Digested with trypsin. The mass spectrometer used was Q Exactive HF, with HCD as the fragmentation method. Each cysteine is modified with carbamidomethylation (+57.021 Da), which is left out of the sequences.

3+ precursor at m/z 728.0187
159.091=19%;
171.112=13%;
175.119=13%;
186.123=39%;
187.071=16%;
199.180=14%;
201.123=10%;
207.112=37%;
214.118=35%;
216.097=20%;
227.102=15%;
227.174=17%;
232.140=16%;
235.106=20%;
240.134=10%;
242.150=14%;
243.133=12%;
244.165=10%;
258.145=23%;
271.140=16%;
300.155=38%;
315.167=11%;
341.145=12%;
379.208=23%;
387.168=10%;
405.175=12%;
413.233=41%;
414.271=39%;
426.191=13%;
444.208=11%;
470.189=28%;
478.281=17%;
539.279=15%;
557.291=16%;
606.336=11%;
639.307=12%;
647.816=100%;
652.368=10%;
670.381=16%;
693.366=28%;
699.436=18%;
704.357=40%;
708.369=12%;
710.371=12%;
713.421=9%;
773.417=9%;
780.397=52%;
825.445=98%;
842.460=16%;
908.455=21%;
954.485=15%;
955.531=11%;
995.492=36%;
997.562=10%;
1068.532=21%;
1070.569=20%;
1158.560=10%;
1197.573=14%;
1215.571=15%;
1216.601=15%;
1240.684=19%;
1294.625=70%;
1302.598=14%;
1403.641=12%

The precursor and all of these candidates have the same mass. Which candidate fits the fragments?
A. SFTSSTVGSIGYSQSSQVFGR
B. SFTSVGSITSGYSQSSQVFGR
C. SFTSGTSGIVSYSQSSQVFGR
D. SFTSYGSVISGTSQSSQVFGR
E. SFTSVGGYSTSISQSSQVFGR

Chosen: B (SFTSVGSITSGYSQSSQVFGR).

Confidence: 99%
Peak annotations: y1 (175.119), a2 (207.112), y2 (232.140), b2 (235.106), GSI-H2O internal (240.134), GSI internal (258.145), SQV internal (315.167), y3 (379.208), b4-H2O (405.175), y4 (478.281), y5 (606.336), y6 (693.366), y7 (780.397), y8 (908.455), y9 (995.492), y10 (1158.560), y11-H2O (1197.573), y11 (1215.571), y12 (1302.598), y13 (1403.641)